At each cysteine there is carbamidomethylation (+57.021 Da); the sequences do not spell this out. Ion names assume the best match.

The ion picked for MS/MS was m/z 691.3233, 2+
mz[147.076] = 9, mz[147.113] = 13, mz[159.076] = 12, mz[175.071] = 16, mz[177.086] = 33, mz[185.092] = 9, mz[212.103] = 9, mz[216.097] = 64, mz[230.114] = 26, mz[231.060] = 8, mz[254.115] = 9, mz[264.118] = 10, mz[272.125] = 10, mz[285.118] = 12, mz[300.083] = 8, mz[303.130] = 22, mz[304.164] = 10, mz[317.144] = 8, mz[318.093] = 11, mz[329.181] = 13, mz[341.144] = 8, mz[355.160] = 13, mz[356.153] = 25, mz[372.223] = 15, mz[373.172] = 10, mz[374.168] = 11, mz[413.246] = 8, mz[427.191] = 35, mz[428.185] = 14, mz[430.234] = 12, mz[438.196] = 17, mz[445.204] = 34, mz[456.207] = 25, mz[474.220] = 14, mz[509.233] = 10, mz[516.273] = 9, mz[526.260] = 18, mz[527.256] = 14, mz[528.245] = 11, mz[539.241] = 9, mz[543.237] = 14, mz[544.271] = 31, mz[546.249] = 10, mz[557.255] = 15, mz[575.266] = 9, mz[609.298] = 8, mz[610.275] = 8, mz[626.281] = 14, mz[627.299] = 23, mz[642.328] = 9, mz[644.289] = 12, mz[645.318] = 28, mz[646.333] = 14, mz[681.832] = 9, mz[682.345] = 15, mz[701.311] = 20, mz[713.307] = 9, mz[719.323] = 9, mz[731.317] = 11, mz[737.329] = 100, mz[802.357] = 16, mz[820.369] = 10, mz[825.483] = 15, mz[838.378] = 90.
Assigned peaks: 177.086 y2; 264.118 y3; 737.329 y8; 838.378 y9; 216.097 b2; 303.130 b3; 374.168 b4; 445.204 b5; 544.271 b6; 645.318 b7; 159.076 y2-18; 719.323 y8-18; 820.369 y9-18; 285.118 b3-18; 356.153 b4-18; 427.191 b5-18; 526.260 b6-18; 516.273 a6; 147.076 int. SS-28; 175.071 int. SS; 185.092 int. PS; 212.103 int. SAA-18; 230.114 int. SAA; 254.115 int. PSS-18; 272.125 int. PSS; 329.181 int. SAAV; 373.172 int. TPSS; 474.220 int. PSSTT
Assignment: SQSAAVTPSSTTSSA (firm)
Modified residues: none; Calculated mass: 1380.6369 Da; Share of listed intensity explained: 60%; Bonds covered: 8 of 14; Source protein: Proteasomal ubiquitin receptor ADRM1 (Adrm1, A0A9J7JSI6); Location: 211-225

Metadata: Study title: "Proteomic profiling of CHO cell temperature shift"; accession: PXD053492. Sample organism: Cricetulus griseus. Experimental condition: strain: CHO-K1 (monoclonal antibody producing); material: cells; medium: SFM-II; treatment: temperature shift to 31 °C. The protease here was trypsin. Fragmentation was carried out by HCD, with Orbitrap Eclipse as the instrument.